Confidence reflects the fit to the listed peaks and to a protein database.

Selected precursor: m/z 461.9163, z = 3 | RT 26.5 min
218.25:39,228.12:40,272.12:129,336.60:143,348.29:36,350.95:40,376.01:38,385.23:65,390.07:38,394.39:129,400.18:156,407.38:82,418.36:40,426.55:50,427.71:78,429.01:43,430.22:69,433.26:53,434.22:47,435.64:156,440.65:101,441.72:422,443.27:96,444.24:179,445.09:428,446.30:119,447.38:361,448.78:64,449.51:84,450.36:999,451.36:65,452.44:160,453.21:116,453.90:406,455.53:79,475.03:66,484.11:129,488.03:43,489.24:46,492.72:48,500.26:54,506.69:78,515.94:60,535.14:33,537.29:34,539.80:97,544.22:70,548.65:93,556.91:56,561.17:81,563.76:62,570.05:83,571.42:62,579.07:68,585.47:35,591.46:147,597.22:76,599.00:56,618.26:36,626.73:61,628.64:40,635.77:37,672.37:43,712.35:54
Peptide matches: {"INQQLDTK(+43.01)QPR": 0.85, "none of these": 0.15}
Elemental formula: C57H98N20O20
Observed mass: 1382.727 Da
Order not fixed by the main ion series: I1-N2, P10-R11
Fragment annotation: b2 228.12, y2 272.12, y5(2+) 336.60, y6(2+) 394.39, y3 400.18, b7(2+) 407.38, y7-H2O(2+) 441.72, b4 484.11, y4 571.42, b5 597.22, y5 672.37, b6 712.35

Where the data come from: The origin of the sample is Mus musculus. Conditions of this sample: strain: C57BL/6J; material: soleus muscle; treatment: hindlimb unloading. The digesting enzyme was trypsin. Measured on LTQ Orbitrap Elite. Fragments were measured at unit resolution, so match them within 0.5 m/z.